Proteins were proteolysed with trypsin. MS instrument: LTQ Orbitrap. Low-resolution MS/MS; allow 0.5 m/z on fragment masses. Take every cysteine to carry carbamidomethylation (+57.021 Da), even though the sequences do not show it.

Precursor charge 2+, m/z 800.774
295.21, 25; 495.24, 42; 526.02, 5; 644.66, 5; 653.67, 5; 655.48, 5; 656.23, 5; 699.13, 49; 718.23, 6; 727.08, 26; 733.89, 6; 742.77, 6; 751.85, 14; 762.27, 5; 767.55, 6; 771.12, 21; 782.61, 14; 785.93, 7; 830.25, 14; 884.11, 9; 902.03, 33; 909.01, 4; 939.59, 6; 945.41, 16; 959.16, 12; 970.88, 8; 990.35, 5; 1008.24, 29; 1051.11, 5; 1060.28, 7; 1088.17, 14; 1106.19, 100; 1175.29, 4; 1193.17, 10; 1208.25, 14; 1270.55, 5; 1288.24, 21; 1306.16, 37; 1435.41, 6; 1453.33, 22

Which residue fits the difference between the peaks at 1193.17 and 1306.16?
Observed 112.99, residue mass 113.08, matched to leucine or isoleucine (L/I).

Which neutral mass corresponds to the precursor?
Applying (m/z − 1.00728) × 2 yields 1599.533 Da.

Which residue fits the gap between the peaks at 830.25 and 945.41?
Gap: 115.16 | Match: aspartate (D) | Residue mass: 115.03

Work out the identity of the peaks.
295.21 y2, 495.24 y4, 656.23 b5, 699.13 y6, 751.85 prec-H3PO4^2+, 771.12 b6, 830.25 y7, 884.11 b7-H2O, 902.03 b7, 945.41 y8, 959.16 b8, 1008.24 b9-H3PO4, 1060.28 y9, 1088.17 b9-H2O, 1106.19 b9, 1193.17 b10, 1208.25 b11-H3PO4, 1288.24 b11-H2O, 1306.16 b11, 1435.41 b12-H2O, 1453.33 b12

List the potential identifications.
EES(+79.97)DDDMGFSLFE, probability 0.99

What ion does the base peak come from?
The peak at m/z 1106.19 is b9: the first 9 residues (EESDDDMGF), charge 1+.

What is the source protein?
Large ribosomal subunit protein P2z (RPP2A, P51407), residues 103 to 115; number of other genes with the same peptide: 10.